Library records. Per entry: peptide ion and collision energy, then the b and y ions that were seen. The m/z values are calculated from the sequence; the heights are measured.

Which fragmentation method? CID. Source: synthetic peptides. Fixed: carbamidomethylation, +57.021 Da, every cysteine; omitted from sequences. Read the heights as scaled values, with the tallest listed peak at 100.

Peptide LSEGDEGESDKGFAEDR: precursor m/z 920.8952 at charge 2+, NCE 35
* 290.146:14 (y2)
* 330.166:1 (b3)
* 419.188:9 (y3)
* 490.226:24 (y4)
* 502.214:9 (b5)
* 512.738:3 (y9++)
* 577.260:2 (y10++)
* 605.770:13 (y11++)
* 631.257:5 (b6)
* 637.294:18 (y5)
* 670.292:38 (y12++)
* 676.286:3 (b13++)
* 688.278:2 (b7)
* 694.315:91 (y6)
* 727.805:10 (y13++)
* 756.316:83 (y14++)
* 817.321:10 (b8)
* 820.837:57 (y15++)
* 822.410:100 (y7)
* 833.839:2 (b16++)
* 864.353:52 (y16++)
* 904.353:14 (b9)
* 937.437:18 (y8)
* 1019.380:27 (b10)
* 1024.469:65 (y9)
* 1147.475:16 (b11)
* 1153.512:14 (y10)
* 1204.496:8 (b12)
* 1210.533:68 (y11)
* 1339.576:37 (y12)
* 1351.565:15 (b13)
* 1422.602:7 (b14)
* 1454.603:5 (y13)
* 1511.625:6 (y14)
* 1551.645:15 (b15)
* 1640.667:2 (y15)
* 1666.672:30 (b16)

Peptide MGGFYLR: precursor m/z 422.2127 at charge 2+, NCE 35
* 175.119:4 (y1)
* 189.069:15 (b2)
* 246.091:6 (b3)
* 288.203:6 (y2)
* 393.159:10 (b4)
* 451.266:30 (y3)
* 556.222:2 (b5)
* 598.335:8 (y4)
* 655.356:47 (y5)
* 669.307:3 (b6)
* 712.378:100 (y6)

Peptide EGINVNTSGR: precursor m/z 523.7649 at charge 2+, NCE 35
* 175.119:2 (y1)
* 187.071:2 (b2)
* 232.140:7 (y2)
* 300.155:3 (b3)
* 319.172:14 (y3)
* 374.191:4 (y7++)
* 414.198:3 (b4)
* 420.220:21 (y4)
* 430.733:6 (y8++)
* 459.244:1 (y9++)
* 513.267:7 (b5)
* 534.263:100 (y5)
* 627.310:2 (b6)
* 633.331:20 (y6)
* 747.374:28 (y7)
* 860.458:1 (y8)

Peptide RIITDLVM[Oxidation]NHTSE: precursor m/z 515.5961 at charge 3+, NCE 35
* 148.060:2 (y1)
* 235.092:6 (y2)
* 242.666:1 (b4++)
* 270.192:4 (b2)
* 300.179:3 (b5++)
* 336.140:5 (y3)
* 356.721:16 (b6++)
* 367.642:17 (y6++)
* 383.277:15 (b3)
* 406.255:54 (b7++)
* 417.177:25 (y7++)
* 473.199:12 (y4)
* 473.719:5 (y8++)
* 479.773:47 (b8++)
* 484.324:6 (b4)
* 531.232:1 (y9++)
* 536.795:2 (b9++)
* 581.756:2 (y10++)
* 587.242:24 (y5)
* 599.351:24 (b5)
* 605.324:21 (b10++)
* 638.298:6 (y11++)
* 655.848:24 (b11++)
* 694.840:2 (y12++)
* 699.364:100 (b12++)
* 712.435:68 (b6)
* 734.277:71 (y6)
* 811.504:15 (b7)
* 833.346:8 (y7)

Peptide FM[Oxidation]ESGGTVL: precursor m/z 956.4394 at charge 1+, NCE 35
* 295.111:2 (b2)
* 424.154:12 (b3)
* 511.186:9 (b4)
* 533.293:7 (y6)
* 568.207:5 (b5)
* 625.229:9 (b6)
* 662.336:21 (y7)
* 726.276:28 (b7)
* 825.345:100 (b8)

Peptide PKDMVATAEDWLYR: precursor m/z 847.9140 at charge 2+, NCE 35
* 338.182:5 (y2)
* 341.182:7 (b3)
* 451.266:4 (y3)
* 472.222:8 (b4)
* 527.254:2 (y8++)
* 571.291:34 (b5)
* 637.346:44 (y4)
* 642.328:28 (b6)
* 735.340:3 (y12++)
* 743.376:22 (b7)
* 752.373:15 (y5)
* 760.858:2 (b13++)
* 799.388:16 (y13++)
* 814.413:21 (b8)
* 881.415:25 (y6)
* 943.455:12 (b9)
* 952.452:35 (y7)
* 1053.500:53 (y8)
* 1058.482:31 (b10)
* 1124.537:100 (y9)
* 1223.605:25 (y10)
* 1244.562:4 (b11)
* 1354.646:13 (y11)
* 1357.646:7 (b12)
* 1469.673:25 (y12)
* 1520.709:5 (b13)

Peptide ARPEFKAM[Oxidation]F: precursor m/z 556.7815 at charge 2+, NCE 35
* 166.086:2 (y1)
* 227.624:4 (b4++)
* 228.146:32 (b2)
* 301.158:2 (b5++)
* 313.122:23 (y2)
* 325.198:4 (b3)
* 330.165:2 (y5++)
* 365.206:45 (b6++)
* 384.159:15 (y3)
* 394.686:2 (y6++)
* 400.724:23 (b7++)
* 443.212:100 (y7++)
* 454.241:40 (b4)
* 474.242:49 (b8++)
* 512.254:30 (y4)
* 521.263:11 (y8++)
* 601.309:30 (b5)
* 659.322:26 (y5)
* 729.404:92 (b6)
* 788.365:2 (y6)
* 800.441:58 (b7)
* 885.417:70 (y7)

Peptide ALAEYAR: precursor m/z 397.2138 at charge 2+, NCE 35
* 185.128:29 (b2)
* 246.156:3 (y2)
* 256.166:7 (b3)
* 305.153:5 (y5++)
* 361.695:3 (y6++)
* 385.208:6 (b4)
* 409.219:9 (y3)
* 538.262:16 (y4)
* 548.271:2 (b5)
* 609.299:100 (y5)
* 619.309:1 (b6)

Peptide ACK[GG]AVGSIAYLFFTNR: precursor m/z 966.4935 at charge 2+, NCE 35
* 289.162:2 (y2)
* 390.210:9 (y3)
* 451.232:1 (b8++)
* 474.213:11 (b3)
* 537.278:33 (y4)
* 545.250:11 (b4)
* 572.811:4 (y9++)
* 616.327:3 (y10++)
* 644.318:32 (b5)
* 684.346:54 (y5)
* 701.340:8 (b6)
* 771.892:1 (b13++)
* 788.372:7 (b7)
* 797.430:38 (y6)
* 822.416:3 (b14++)
* 850.960:24 (y14++)
* 879.438:1 (b15++)
* 901.456:21 (b8)
* 930.975:4 (y15++)
* 960.494:13 (y7)
* 972.493:1 (b9)
* 1031.531:55 (y8)
* 1135.556:17 (b10)
* 1144.615:18 (y9)
* 1231.647:23 (y10)
* 1248.641:31 (b11)
* 1288.668:100 (y11)
* 1387.737:33 (y12)
* 1395.709:21 (b12)
* 1458.774:24 (y13)
* 1542.777:11 (b13)
* 1643.825:3 (b14)
* 1700.912:1 (y14)
* 1757.868:3 (b15)

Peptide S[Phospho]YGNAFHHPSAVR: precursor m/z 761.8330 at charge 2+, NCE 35
* 274.187:3 (y2)
* 331.069:16 (b2)
* 345.224:8 (y3)
* 402.217:3 (y7++)
* 429.153:3 (b7++)
* 432.257:4 (y4)
* 475.751:21 (y8++)
* 502.133:6 (b4)
* 511.270:25 (y9++)
* 529.309:100 (y5)
* 546.208:7 (b9++)
* 568.291:18 (y10++)
* 573.170:26 (b5)
* 589.724:2 (b10++)
* 596.802:45 (y11++)
* 625.243:3 (b11++)
* 666.368:48 (y6)
* 674.777:5 (b12++)
* 678.334:87 (y12++)
* 803.427:32 (y7)
* 857.298:15 (b7)
* 950.495:20 (y8)
* 994.357:31 (b8)
* 1021.533:2 (y9)
* 1135.576:2 (y10)
* 1249.479:1 (b11)
* 1348.547:7 (b12)